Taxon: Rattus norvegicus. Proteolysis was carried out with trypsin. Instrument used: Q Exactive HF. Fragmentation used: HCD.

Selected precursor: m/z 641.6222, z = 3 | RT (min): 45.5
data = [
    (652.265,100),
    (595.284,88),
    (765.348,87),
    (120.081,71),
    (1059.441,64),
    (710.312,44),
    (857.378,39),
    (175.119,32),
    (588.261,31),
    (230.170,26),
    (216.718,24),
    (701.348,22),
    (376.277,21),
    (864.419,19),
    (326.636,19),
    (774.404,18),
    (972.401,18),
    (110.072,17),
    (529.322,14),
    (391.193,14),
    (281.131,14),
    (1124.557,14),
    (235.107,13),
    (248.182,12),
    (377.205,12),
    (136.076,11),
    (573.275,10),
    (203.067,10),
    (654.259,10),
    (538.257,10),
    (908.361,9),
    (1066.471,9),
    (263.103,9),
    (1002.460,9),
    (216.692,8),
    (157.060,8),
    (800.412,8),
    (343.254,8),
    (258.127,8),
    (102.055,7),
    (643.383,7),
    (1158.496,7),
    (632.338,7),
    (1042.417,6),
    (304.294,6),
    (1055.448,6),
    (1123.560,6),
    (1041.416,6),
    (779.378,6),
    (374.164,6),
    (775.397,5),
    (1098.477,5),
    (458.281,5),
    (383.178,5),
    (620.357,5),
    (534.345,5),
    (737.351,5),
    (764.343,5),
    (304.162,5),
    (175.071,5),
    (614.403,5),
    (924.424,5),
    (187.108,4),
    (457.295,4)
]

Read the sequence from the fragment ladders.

Taking the precursor at m/z 641.6222 with its charge of 3+, we get a neutral mass of 1921.845 Da.

y ions, from the C-terminus, starting at water plus a proton (19.018):
y1 175.119: +156.101 = R
y2 304.162: +129.043 = E
y3 391.193: +87.031 = S
y4 538.257: +147.064 = F
y5 595.284: +57.027 = G
y6 710.312: +115.028 = D
y7 857.378: +147.066 = F
y8 972.401: +115.023 = D
y9 1059.441: +87.040 = S
y10 1158.496: +99.055 = V
Subtract the last y ion from the whole peptide (MH+): 764.36 = residues not identified by this step

b series | from N-terminus | start H+ (1.007):
b1 377.205: +376.198 = M(+15.99) with the terminal +229.16
b3 652.265: +275.060 = a gap, perhaps C(+57.02) + D
b4 765.348: +113.083 = L/I
b5 864.419: +99.071 = V
b7 1066.471: +202.052 = a gap, perhaps D + S

Partial sequence: (tmt)-M(ox)[275.060]LVSDFDGFSER. Read L as L or I.

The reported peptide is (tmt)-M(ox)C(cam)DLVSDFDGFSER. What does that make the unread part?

Gap 275.060 -> C(cam)D (275.058)
The peptide's calculated mass is 1921.839 Da.

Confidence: confident, 99%
Fragment assignments:
- imm E, 102.055
- imm F, 120.081
- int SD-CO, 175.071
- y1, 175.119
- int VS, 187.108
- int SD, 203.067
- cleaved tag, 230.170
- int FS, 235.107
- int DF, 263.103
- y2, 304.162
- y3-NH3, 374.164
- b1, 377.205
- y3, 391.193
- y4, 538.257
- b3-CH4SO, 588.261
- y5, 595.284
- b3, 652.265
- b4-CH4SO, 701.348
- y6, 710.312
- a4, 737.351
- b4, 765.348
- b5-CH4SO, 800.412
- y7, 857.378
- b5, 864.419
- y8, 972.401
- y9-H2O, 1041.416
- y9-NH3, 1042.417
- y9, 1059.441
- b7, 1066.471
- y10, 1158.496